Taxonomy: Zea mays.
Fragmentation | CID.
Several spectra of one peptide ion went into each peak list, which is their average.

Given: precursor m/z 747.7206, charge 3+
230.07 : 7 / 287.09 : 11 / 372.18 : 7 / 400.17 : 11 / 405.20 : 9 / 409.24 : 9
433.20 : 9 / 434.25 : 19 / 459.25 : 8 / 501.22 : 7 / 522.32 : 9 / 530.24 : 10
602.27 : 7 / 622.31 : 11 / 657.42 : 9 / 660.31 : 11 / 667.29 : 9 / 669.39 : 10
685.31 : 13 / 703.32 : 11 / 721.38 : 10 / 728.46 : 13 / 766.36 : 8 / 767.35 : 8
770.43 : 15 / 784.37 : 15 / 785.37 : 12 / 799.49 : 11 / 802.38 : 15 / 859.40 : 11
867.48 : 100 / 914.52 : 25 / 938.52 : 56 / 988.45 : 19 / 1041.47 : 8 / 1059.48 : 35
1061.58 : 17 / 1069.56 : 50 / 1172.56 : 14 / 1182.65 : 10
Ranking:
- NDGITTTVGEALMAPTFIYVK, 99%
Modified residues: none
Formula: C101H161N23O32S
Share of listed intensity explained: 79%
Bond coverage: 17 of 20
Matched peaks:
230.07 : 7 = b2 / 287.09 : 11 = b3 / 372.18 : 7 = a4 / 400.17 : 11 = b4 / 405.20 : 9 = none / 409.24 : 9 = y3
433.20 : 9 = none / 434.25 : 19 = y7++ / 459.25 : 8 = int(PTFI) / 501.22 : 7 = b5 / 522.32 : 9 = y4 / 530.24 : 10 = none
602.27 : 7 = b6 / 622.31 : 11 = int(PTFIY) / 657.42 : 9 = none / 660.31 : 11 = none / 667.29 : 9 = none / 669.39 : 10 = y5
685.31 : 13 = b7-H2O / 703.32 : 11 = b7 / 721.38 : 10 = int(PTFIYV) / 728.46 : 13 = none / 766.36 : 8 = none / 767.35 : 8 = none
770.43 : 15 = y6 / 784.37 : 15 = b8-H2O / 785.37 : 12 = b8-H2O isotope / 799.49 : 11 = none / 802.38 : 15 = b8 / 859.40 : 11 = b9
867.48 : 100 = y7 / 914.52 : 25 = none / 938.52 : 56 = y8 / 988.45 : 19 = b10 / 1041.47 : 8 = b11-H2O / 1059.48 : 35 = b11
1061.58 : 17 = none / 1069.56 : 50 = y9 / 1172.56 : 14 = b12 / 1182.65 : 10 = y10